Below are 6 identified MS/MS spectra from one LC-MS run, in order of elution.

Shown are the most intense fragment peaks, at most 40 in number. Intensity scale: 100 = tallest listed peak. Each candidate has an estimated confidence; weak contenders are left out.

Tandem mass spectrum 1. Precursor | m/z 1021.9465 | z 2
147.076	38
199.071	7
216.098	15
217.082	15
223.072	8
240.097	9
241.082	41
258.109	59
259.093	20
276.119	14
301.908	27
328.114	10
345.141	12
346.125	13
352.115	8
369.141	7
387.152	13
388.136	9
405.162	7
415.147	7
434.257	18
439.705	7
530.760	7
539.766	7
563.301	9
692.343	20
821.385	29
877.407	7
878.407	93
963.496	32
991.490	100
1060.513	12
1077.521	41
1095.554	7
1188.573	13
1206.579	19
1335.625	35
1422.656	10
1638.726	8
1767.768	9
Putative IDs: {"(tmtpro)-EEEEGISQESSEEEQ": "99%"}
PTMs: a TMTpro tag on the N-terminus
Calculated monoisotopic mass: 2041.8772 Da
Precursor mass error: +0.6 ppm
Share of listed intensity explained: 78%
Bond coverage: 12 of 14
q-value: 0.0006
Assignments: y1 (147.076), internal-ES-H2O (199.071), internal-SQ (216.098), internal-ES (217.082), y2-H2O (258.109), y2-NH3 (259.093), y2 (276.119), internal-SEE-H2O (328.114), internal-SQE (345.141), internal-SEE (346.125), y3-H2O (387.152), y3-NH3 (388.136), y3 (405.162), b1 (434.257), b2 (563.301), b3 (692.343), b4 (821.385), b5 (878.407), a6 (963.496), b6 (991.490), b7-H2O (1060.513), b8-H2O (1188.573), b8 (1206.579), b9 (1335.625), b10 (1422.656), b12 (1638.726), b13 (1767.768)

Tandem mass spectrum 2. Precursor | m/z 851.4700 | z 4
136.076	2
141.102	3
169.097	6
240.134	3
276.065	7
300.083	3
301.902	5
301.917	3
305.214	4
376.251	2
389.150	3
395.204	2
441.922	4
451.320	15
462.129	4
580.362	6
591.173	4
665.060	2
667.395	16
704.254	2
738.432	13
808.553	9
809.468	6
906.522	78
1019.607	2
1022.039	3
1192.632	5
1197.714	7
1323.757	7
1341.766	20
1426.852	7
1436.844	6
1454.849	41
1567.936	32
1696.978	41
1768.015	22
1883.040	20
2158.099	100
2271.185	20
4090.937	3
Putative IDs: {"(tmtpro)-AK(tmtpro)PYEGSILEADC(cam)DILIPAASEK(tmtpro)": "99%"}
PTMs: a TMTpro tag on the N-terminus, a TMTpro tag on K2, carbamidomethylation on C13 and a TMTpro tag on K23
Calculated monoisotopic mass: 3401.8574 Da
Precursor mass error: -1.9 ppm
Share of listed intensity explained: 95%
Bond coverage: 19 of 22
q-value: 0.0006
Assignments: imm. Y (136.076), internal-PA-CO (141.102), internal-PA (169.097), internal-PAA (240.134), internal-DC(cam) (276.065), tag ion (305.214), b1 (376.251), internal-C(cam)DI (389.150), y1 (451.320), internal-ADC(cam)D (462.129), y2 (580.362), y3 (667.395), y4 (738.432), b2 (808.553), y5 (809.468), y6 (906.522), y7 (1019.607), b13^2+ (1022.039), b16^2+ (1192.632), b5 (1197.714), b7-H2O (1323.757), b7 (1341.766), a8 (1426.852), b8-H2O (1436.844), b8 (1454.849), b9 (1567.936), b10 (1696.978), b11 (1768.015), b12 (1883.040), b14 (2158.099), b15 (2271.185)

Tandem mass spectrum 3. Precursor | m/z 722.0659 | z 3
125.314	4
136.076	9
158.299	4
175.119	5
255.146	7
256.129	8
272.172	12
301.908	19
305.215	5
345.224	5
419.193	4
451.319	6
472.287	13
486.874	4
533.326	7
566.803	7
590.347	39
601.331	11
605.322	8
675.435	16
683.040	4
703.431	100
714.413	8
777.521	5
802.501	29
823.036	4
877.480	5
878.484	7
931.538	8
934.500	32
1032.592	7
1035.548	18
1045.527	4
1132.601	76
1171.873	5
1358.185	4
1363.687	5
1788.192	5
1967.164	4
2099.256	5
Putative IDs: {"(tmtpro)-LDGLVETPTGYIESLPR": "99%"}
PTMs: a TMTpro tag on the N-terminus
Calculated monoisotopic mass: 2163.1748 Da
Precursor mass error: +0.5 ppm
Share of listed intensity explained: 80%
Bond coverage: 14 of 16
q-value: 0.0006
Assignments: imm. Y (136.076), y1 (175.119), y2-NH3 (255.146), internal-PTG (256.129), y2 (272.172), tag ion (305.215), internal-PTGY (419.193), y4 (472.287), b2 (533.326), y10^2+ (566.803), b3 (590.347), y5 (601.331), a4 (675.435), b4 (703.431), y6 (714.413), b5 (802.501), y7 (877.480), b6 (931.538), y8 (934.500), b7 (1032.592), y9 (1035.548), y10 (1132.601)

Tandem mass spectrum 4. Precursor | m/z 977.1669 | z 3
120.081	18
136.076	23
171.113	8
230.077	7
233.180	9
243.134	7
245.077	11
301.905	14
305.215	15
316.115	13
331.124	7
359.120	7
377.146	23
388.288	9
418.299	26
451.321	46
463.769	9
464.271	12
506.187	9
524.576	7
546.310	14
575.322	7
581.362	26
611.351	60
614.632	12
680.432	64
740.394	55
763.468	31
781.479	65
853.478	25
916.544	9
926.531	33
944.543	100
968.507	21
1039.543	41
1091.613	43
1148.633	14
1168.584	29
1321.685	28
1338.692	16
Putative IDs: {"(tmtpro)-LYVTYFGGDEAAGLEADLEC(cam)K(tmtpro)": "99%"}
PTMs: a TMTpro tag on the N-terminus, carbamidomethylation on C20 and a TMTpro tag on K21
Calculated monoisotopic mass: 2928.4712 Da
Precursor mass error: +2.6 ppm
Share of listed intensity explained: 86%
Bond coverage: 15 of 20
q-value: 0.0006
Assignments: imm. F (120.081), imm. Y (136.076), internal-GL (171.113), internal-GGD (230.077), internal-LE (243.134), internal-DE (245.077), tag ion (305.215), internal-DEA (316.115), internal-GGDE (359.120), internal-FGGD (377.146), b1 (418.299), y1 (451.321), b2 (581.362), y2 (611.351), b3 (680.432), y3 (740.394), b4-H2O (763.468), b4 (781.479), y4 (853.478), a5 (916.544), b5-H2O (926.531), b5 (944.543), y5 (968.507), y6 (1039.543), b6 (1091.613), b7 (1148.633), y7 (1168.584), y9 (1338.692)

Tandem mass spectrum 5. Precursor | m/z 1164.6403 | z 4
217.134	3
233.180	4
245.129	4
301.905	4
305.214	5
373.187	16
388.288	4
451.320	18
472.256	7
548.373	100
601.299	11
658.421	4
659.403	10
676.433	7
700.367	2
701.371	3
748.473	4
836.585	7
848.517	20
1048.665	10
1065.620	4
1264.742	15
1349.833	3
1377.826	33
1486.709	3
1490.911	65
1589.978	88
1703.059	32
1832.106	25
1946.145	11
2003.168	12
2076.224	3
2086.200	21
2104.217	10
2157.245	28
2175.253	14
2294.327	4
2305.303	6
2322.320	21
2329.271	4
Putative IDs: {"(tmtpro)-VK(tmtpro)PDSEILVIENGTAFPFQVEVLDESDNITAQPK(tmtpro)": "99%"}
PTMs: a TMTpro tag on the N-terminus, a TMTpro tag on K2 and a TMTpro tag on K34
Calculated monoisotopic mass: 4654.5203 Da
Precursor mass error: +2.5 ppm
Share of listed intensity explained: 95%
Bond coverage: 17 of 33
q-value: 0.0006
Assignments: internal-FP-CO (217.134), internal-FP (245.129), tag ion (305.214), internal-PFQ (373.187), y1 (451.320), internal-PFQV (472.256), y2 (548.373), internal-PFQVE (601.299), y3-H2O (658.421), y3-NH3 (659.403), y3 (676.433), internal-PFQVEV (700.367), b2 (836.585), y5 (848.517), b4 (1048.665), b6 (1264.742), a7 (1349.833), b7 (1377.826), b8 (1490.911), b9 (1589.978), b10 (1703.059), b11 (1832.106), b12 (1946.145), b13 (2003.168), a14 (2076.224), b14-H2O (2086.200), b14 (2104.217), b15-H2O (2157.245), b15 (2175.253), a16 (2294.327), b16-NH3 (2305.303), b16 (2322.320)

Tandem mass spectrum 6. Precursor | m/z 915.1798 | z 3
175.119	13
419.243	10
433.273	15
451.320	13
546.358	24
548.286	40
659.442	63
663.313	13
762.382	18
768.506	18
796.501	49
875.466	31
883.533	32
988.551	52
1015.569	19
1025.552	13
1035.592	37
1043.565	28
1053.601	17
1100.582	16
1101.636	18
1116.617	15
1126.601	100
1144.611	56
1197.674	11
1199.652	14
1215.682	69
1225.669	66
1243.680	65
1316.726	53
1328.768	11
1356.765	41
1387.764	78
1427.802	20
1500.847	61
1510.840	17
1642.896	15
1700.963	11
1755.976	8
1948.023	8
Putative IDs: {"(tmtpro)-QLLHSC(cam)TVIATNILLVDEIMR": "99%"}
PTMs: a TMTpro tag on the N-terminus and carbamidomethylation on C6
Calculated monoisotopic mass: 2742.5097 Da
Precursor mass error: +2.9 ppm
Share of listed intensity explained: 92%
Bond coverage: 19 of 20
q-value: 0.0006
Assignments: y1 (175.119), y3 (419.243), b1 (433.273), b2 (546.358), y4 (548.286), b3 (659.442), y5 (663.313), y6 (762.382), a4 (768.506), b4 (796.501), y7 (875.466), b5 (883.533), y8 (988.551), a6 (1015.569), b6-H2O (1025.552), b6 (1043.565), y9 (1101.636), a7 (1116.617), b7-H2O (1126.601), b7 (1144.611), y10-H2O (1197.674), y10 (1215.682), b8-H2O (1225.669), b8 (1243.680), y11 (1316.726), a9 (1328.768), b9 (1356.765), y12 (1387.764), b10 (1427.802), y13 (1500.847), b11-H2O (1510.840), b12 (1642.896), y15 (1700.963), b13 (1755.976), y17 (1948.023)

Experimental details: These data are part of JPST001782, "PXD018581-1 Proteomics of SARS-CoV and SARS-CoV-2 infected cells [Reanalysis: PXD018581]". Sample details: organism: Homo sapiens; strain: H1299; material: cells. Protein digestion was performed with trypsin. Tandem mass spectra were obtained on Q Exactive HF-X.